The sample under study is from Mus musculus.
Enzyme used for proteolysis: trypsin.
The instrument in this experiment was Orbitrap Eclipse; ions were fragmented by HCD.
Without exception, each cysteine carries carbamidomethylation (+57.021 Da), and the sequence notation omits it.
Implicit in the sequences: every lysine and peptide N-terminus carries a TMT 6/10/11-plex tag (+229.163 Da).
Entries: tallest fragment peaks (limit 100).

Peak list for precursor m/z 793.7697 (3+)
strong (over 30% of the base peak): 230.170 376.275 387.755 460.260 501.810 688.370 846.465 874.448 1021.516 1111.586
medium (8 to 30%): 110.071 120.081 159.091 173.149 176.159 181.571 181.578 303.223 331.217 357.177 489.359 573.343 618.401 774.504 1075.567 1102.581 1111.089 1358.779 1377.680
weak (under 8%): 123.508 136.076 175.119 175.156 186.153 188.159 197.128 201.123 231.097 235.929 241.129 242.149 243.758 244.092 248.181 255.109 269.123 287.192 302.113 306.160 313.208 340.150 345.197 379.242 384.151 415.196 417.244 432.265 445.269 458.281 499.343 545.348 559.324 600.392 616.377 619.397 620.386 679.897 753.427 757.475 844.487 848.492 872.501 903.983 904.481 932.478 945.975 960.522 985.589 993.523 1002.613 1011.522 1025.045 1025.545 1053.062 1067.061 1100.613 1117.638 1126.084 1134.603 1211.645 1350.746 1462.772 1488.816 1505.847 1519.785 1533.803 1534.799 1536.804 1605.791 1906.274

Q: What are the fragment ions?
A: y1 (376.275), y2 (489.359), y3 (618.401), y4 (774.504), y4(2+) (387.755), y5(2+) (445.269), y6 (1002.613), y6(2+) (501.810), y7 (1117.638), y7(2+) (559.324), y9 (1358.779), y9(2+) (679.897), y10 (1505.847), y10(2+) (753.427), y11(2+) (846.465), y12(2+) (903.983), y13(2+) (960.522), y14(2+) (1025.045), b1 (331.217), b2 (460.260), b3 (573.343), b4 (688.370), b5 (874.448), b6 (1021.516), b7 (1134.603), b9 (1377.680), b11 (1605.791), b13(2+) (945.975), y3-18 (600.392), y4-17 (757.475), y4-17(2+) (379.242), y5-17 (872.501), y6-17 (985.589), y7-17 (1100.613), y10-17 (1488.816), a1 (303.223), a2 (432.265), a3 (545.348), a6 (993.523), int LQ (242.149), int QD (244.092), int DW (302.113), int LQD (357.177), int LDW (415.196), imm(F) (120.081), imm(W) (159.091), tag ion (230.170), y12(2+) 13C (904.481), y14(2+) 13C (1025.545)

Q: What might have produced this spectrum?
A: TELDWFLQDLDREIK
Est. probability: 99%

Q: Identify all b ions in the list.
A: b1, b2, b3, b4, b5, b6, b7, b9, b11 and b13.

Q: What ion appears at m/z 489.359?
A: That's y2 at m/z 489.359, in other words the last 2 residues (IK), charge 1+.

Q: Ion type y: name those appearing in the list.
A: y1, y2, y3, y4, y5, y6, y7, y9, y10, y11, y12, y13 and y14.